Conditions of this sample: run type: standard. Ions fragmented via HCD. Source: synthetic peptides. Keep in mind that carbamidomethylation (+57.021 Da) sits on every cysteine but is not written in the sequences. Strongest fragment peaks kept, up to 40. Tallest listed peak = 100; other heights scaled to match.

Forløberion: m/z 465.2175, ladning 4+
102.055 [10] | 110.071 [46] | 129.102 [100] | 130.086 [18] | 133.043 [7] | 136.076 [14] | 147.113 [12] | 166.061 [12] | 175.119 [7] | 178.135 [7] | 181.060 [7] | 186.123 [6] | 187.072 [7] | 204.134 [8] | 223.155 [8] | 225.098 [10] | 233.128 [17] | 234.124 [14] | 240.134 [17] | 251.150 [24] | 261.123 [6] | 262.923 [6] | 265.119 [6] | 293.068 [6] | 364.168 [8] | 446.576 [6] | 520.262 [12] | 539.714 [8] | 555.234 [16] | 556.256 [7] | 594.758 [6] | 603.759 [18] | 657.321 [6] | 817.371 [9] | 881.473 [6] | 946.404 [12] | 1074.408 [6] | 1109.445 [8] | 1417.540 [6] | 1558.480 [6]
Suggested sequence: LHSGEKPYECHRCGK
Confidence: confident
Mods: only the fixed ones
Backbone bonds with an ion: 10 of 14
Precursor neutral mass: 1856.841 Da
Order not fixed by the main ion series: L1-H2, S3-K6
Peaks accounted for: 102.055 (imm. E); 110.071 (imm. H); 129.102 (y1-H2O); 130.086 (y1-NH3); 133.043 (imm. C(cam)); 136.076 (imm. Y); 147.113 (y1); 186.123 (y2-H2O); 187.072 (internal-GE); 204.134 (y2); 223.155 (a2); 225.098 (internal-HS); 233.128 (internal-PY-CO); 251.150 (b2); 261.123 (internal-PY); 364.168 (y3); 520.262 (y4); 555.234 (y8(2+)); 594.758 (y9-H2O(2+)); 603.759 (y9(2+)); 657.321 (y5); 817.371 (y6); 946.404 (y7); 1109.445 (y8)